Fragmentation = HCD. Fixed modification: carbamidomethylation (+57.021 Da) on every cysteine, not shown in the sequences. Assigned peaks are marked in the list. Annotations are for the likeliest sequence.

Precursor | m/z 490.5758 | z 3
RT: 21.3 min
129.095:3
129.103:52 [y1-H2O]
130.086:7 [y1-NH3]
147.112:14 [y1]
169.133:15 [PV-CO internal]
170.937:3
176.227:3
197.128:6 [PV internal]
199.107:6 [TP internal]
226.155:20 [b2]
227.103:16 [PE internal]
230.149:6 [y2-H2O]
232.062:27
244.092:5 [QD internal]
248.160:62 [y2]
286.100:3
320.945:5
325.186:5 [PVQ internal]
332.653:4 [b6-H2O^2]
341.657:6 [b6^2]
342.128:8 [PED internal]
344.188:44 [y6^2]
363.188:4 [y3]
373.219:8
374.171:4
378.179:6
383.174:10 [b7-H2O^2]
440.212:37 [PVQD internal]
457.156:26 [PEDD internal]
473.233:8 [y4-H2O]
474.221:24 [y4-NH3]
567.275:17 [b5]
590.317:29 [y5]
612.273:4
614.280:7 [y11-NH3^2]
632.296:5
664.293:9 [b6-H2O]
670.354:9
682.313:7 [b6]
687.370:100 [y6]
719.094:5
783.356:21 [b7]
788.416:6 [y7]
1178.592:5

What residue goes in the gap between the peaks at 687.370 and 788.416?
Difference 101.046, in line with threonine (T) (residue mass 101.048).

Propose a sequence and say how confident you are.
1. PKPEDDTPVQDTK	almost certain

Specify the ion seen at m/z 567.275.
m/z 567.275, ion b5, the first 5 residues (PKPED), charge 1+.

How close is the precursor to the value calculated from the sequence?
Theory gives m/z 490.5755; the error is then +0.7 ppm.